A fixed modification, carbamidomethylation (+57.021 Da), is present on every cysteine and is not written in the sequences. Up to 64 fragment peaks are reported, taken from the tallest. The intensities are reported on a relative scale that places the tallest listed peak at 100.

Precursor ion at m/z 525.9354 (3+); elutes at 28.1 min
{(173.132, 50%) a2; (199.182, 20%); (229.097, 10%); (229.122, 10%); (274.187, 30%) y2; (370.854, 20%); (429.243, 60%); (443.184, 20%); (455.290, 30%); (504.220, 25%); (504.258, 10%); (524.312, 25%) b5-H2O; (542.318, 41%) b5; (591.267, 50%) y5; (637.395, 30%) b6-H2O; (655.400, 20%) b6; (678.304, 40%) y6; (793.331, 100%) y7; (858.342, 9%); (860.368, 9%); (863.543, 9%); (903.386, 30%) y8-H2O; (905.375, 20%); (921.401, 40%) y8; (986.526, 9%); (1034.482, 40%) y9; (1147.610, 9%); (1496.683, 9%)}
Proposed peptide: SIVELLQDSSDDVR (99%)
PTMs: none | Error: +3.5 ppm | Intensity explained: 64% | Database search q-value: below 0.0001 | Precursor neutral mass: 1574.784 Da

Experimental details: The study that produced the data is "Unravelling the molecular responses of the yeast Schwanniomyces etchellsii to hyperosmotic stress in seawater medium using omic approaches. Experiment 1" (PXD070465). Recorded for this sample: organism: Schwanniomyces etchellsii; strain: CECT 11406; material: yeast cells. Protease used: trypsin. MS instrument: TripleTOF 6600+.